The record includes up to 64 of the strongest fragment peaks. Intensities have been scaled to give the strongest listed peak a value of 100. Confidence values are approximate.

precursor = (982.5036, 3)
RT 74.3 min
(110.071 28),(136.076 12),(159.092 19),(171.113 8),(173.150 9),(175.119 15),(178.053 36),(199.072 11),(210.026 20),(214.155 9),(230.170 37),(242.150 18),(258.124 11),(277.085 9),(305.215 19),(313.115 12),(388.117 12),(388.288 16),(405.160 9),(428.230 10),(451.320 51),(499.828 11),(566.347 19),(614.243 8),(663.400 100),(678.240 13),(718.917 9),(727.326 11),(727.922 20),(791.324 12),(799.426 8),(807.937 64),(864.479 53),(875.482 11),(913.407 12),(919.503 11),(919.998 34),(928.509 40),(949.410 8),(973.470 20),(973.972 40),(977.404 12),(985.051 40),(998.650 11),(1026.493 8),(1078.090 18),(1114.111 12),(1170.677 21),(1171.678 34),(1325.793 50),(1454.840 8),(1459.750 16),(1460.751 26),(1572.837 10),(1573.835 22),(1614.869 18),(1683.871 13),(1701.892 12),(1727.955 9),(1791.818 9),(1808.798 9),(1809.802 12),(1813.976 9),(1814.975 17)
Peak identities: 451.32 -> y1 +K[TMTpro], 566.35 -> y2 +D, 998.65 -> y3 +K[TMTpro], 499.83 -> y3²⁺, 1325.79 -> y6 +PTE, 663.40 -> y6²⁺, 1454.84 -> y7 +E, 727.92 -> y7²⁺, 1614.87 -> y8 +C[Carbamidomethyl], 807.94 -> y8²⁺, 1727.96 -> y9 +I, 864.48 -> y9²⁺, 928.51 -> y10²⁺ +Q, 985.05 -> y11²⁺ +L, 1078.09 -> y12²⁺ +W, 171.11 -> b2 +IG, 791.32 -> b8, 977.40 -> b9 +W, 718.92 -> y7-H2O²⁺, 799.43 -> y8-NH3²⁺, 919.50 -> y10-H2O²⁺, 920.00 -> y10-NH3²⁺, 727.33 -> b8-CH4SO, 913.41 -> b9-CH4SO, 1026.49 -> b10-CH4SO, 949.41 -> a9, 214.16 -> internal LQ-CO, 242.15 -> internal LQ, 258.12 -> internal AW, 277.09 -> internal EM[Oxidation], 405.16 -> internal M[Oxidation]AW, 428.23 -> internal WLQ, 875.48 -> internal PTEK[TMTpro]D, 159.09 -> immonium W, 305.22 -> tag ion
Possible identities:
#1 IGGSEEM[Oxidation]AWLQIC[Carbamidomethyl]EPTEK[TMTpro]DK[TMTpro], 99%
PTMs: oxidation on M7, carbamidomethylation on C13, a TMTpro tag on K18 and a TMTpro tag on K20
Theoretical neutral mass: 2944.4807 Da
Cleavages seen: 11 of 19
Neutral mass: 2944.489 Da

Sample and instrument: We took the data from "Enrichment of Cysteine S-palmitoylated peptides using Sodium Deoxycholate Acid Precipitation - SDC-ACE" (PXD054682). Organisms in this study: Acyrthosiphon pisum and Mus musculus. Sample conditions: material: tissue membrane protein fraction (pooled TMT mix of six tissues); tmt channels: kidney, heart, brain, liver, brown adipose tissue, white adipose tissue (2 replicates each), tissue mixture; extract: SDC-ACE enriched de-palmitoylated peptides; method: TMTpro labelling, high pH RP fractionation, Orbitrap Exploris 480, HCD; fraction: high pH fraction 04. The sample was digested using trypsin. Peptides were fragmented with HCD.